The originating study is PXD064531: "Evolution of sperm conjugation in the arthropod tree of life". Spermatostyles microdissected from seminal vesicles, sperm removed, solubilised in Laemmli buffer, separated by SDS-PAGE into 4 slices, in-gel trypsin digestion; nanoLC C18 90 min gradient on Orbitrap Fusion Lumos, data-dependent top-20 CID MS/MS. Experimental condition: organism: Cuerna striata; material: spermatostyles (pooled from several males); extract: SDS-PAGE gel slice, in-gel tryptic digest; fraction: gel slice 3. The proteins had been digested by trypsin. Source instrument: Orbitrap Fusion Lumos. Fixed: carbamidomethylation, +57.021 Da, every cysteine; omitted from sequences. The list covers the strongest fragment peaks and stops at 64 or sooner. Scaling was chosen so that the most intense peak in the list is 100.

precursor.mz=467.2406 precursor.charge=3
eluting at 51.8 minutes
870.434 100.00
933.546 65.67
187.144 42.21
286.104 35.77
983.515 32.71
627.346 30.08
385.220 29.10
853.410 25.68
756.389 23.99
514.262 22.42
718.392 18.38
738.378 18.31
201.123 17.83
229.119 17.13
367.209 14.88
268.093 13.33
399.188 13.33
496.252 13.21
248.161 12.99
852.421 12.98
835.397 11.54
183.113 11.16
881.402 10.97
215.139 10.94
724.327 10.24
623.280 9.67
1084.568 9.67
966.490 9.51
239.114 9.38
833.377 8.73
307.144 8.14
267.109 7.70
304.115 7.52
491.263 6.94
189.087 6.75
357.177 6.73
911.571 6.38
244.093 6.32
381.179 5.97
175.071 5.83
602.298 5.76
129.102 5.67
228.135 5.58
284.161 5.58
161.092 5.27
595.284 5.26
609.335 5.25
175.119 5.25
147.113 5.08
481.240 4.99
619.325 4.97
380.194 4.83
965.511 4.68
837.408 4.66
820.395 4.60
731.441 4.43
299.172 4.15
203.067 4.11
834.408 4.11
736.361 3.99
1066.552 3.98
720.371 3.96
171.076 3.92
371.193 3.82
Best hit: IDSTINELEHTK, near certain
PTMs: none; Formula: C59H98N16O23; Calculated mass: 1398.6991 Da; Precursor error: +0.6 ppm; Cleavages seen: 10 of 11; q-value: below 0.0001; Precursor neutral mass: 1398.700 Da
Peak assignments:
870.434 100.00 <y7>
933.546 65.67 <unknown>
187.144 42.21 <int TI-CO>
286.104 35.77 <int DST-H2O>
983.515 32.71 <y8>
627.346 30.08 <y5>
385.220 29.10 <y3>
853.410 25.68 <y7-NH3>
756.389 23.99 <y6>
514.262 22.42 <y4>
718.392 18.38 <unknown>
738.378 18.31 <y6-H2O>
201.123 17.83 <a2>
229.119 17.13 <b2>
367.209 14.88 <y3-H2O>
268.093 13.33 <unknown>
399.188 13.33 <b4-H2O>
496.252 13.21 <y4-H2O>
248.161 12.99 <y2>
852.421 12.98 <y7-H2O>
835.397 11.54 <unknown>
183.113 11.16 <unknown>
881.402 10.97 <unknown>
215.139 10.94 <int TI>
724.327 10.24 <unknown>
623.280 9.67 <unknown>
1084.568 9.67 <y9>
966.490 9.51 <y8-NH3>
239.114 9.38 <int HT>
833.377 8.73 <unknown>
307.144 8.14 <unknown>
267.109 7.70 <int EH>
304.115 7.52 <int DST>
491.263 6.94 <unknown>
189.087 6.75 <int ST>
357.177 6.73 <int INE>
911.571 6.38 <unknown>
244.093 6.32 <int NE>
381.179 5.97 <unknown>
175.071 5.83 <int DS-CO>
602.298 5.76 <unknown>
129.102 5.67 <y1-H2O>
228.135 5.58 <int IN>
284.161 5.58 <unknown>
161.092 5.27 <int ST-CO>
595.284 5.26 <unknown>
609.335 5.25 <y5-H2O>
175.119 5.25 <unknown>
147.113 5.08 <y1>
481.240 4.99 <int LEHT>
619.325 4.97 <unknown>
380.194 4.83 <int LEH>
965.511 4.68 <y8-H2O>
837.408 4.66 <unknown>
820.395 4.60 <unknown>
731.441 4.43 <unknown>
299.172 4.15 <unknown>
203.067 4.11 <int DS>
834.408 4.11 <unknown>
736.361 3.99 <unknown>
1066.552 3.98 <y9-H2O>
720.371 3.96 <unknown>
171.076 3.92 <int ST-H2O>
371.193 3.82 <unknown>